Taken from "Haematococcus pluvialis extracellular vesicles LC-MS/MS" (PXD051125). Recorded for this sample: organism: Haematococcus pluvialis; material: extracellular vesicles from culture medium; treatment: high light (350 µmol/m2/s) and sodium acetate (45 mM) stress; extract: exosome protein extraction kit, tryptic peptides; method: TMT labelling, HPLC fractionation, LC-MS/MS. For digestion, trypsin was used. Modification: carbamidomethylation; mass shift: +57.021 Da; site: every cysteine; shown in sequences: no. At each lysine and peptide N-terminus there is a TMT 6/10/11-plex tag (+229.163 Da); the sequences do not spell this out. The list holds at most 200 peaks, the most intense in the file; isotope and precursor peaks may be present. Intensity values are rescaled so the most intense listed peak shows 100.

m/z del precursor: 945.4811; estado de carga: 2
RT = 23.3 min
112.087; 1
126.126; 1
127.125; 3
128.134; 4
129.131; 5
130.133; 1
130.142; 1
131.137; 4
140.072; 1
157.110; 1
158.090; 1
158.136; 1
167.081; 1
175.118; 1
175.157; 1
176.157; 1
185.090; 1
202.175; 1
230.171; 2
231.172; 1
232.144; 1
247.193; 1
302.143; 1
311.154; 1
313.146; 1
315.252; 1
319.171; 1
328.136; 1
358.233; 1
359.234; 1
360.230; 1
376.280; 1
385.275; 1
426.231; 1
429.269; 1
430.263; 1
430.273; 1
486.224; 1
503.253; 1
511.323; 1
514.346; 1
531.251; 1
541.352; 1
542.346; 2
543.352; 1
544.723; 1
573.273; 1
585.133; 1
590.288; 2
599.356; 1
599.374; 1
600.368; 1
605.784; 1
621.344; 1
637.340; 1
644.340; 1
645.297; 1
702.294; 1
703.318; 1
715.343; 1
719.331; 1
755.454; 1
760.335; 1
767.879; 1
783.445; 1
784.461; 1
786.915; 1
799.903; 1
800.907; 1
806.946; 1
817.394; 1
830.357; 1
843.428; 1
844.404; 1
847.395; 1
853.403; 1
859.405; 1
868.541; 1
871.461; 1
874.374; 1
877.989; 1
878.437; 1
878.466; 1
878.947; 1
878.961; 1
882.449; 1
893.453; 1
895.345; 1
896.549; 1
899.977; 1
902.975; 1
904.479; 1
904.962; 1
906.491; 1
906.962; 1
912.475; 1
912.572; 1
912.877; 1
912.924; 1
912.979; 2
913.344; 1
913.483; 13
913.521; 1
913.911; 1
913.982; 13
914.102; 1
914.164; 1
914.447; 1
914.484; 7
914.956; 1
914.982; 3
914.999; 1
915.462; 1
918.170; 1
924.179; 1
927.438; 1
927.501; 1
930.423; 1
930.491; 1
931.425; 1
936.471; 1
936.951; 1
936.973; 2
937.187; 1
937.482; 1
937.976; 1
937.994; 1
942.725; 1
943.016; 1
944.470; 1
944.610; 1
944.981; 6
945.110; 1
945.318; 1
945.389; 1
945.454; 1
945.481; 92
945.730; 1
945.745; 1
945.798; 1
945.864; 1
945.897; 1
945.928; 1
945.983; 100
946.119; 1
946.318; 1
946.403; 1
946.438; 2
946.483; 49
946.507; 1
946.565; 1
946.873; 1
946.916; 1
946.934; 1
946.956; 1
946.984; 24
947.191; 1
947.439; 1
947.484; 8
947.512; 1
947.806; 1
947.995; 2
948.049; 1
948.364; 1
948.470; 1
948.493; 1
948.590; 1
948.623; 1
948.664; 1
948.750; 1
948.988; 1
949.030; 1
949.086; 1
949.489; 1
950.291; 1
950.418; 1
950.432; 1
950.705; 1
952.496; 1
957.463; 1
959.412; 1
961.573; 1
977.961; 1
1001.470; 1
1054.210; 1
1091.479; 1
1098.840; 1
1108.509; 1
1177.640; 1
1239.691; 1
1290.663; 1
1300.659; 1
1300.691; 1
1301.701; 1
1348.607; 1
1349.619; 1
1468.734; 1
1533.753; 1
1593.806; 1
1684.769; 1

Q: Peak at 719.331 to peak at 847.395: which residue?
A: The spacing comes out at 128.064. That corresponds to glutamine (Q), residue mass 128.059.

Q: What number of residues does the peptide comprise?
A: 16 amino acid residues.

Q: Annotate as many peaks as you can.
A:
* 175.118 = y1 +R
* 232.144 = y2 +G
* 319.171 = y3 +S
* 503.253 = y5 +PS
* 590.288 = y6 +S
* 719.331 = y7 +E
* 847.395 = y8 +Q
* 1348.607 = y13
* 358.233 = b1 +Q
* 429.269 = b2 +A
* 542.346 = b3 +L
* 599.374 = b4 +G
* 783.445 = b6 +PS
* 896.549 = b7 +L
* 1300.691 = b10 +M[+15.9949]QE
* 157.110 = y1-H2O
* 158.090 = y1-NH3
* 302.143 = y3-NH3
* 486.224 = y5-NH3
* 573.273 = y6-NH3
* 830.357 = y8-NH3
* 514.346 = a3
* 913.483 = precursor-CH4SO²⁺
* 936.471 = precursor-H2O²⁺
* 945.481 = precursor²⁺
* 112.087 = R-NH3 immonium
* 230.171 = intact tag
* 126.126 = reporter ion
* 127.125 = reporter ion
* 128.134 = reporter ion
* 129.131 = reporter ion
* 130.133 = reporter ion
* 130.142 = reporter ion
* 131.137 = reporter ion
* 543.352 = b3+i
* 913.982 = precursor-CH4SO²⁺+i
* 936.973 = precursor-H2O²⁺+i
* 937.482 = precursor-H2O²⁺+2i
* 1301.701 = b10+i
* 1349.619 = y13+i

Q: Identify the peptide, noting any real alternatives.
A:
  QALGPSLM[+15.9949]QESPSSGR 0.99

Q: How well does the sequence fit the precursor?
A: From the calculated m/z, 945.4831, an error of -2.1 ppm follows.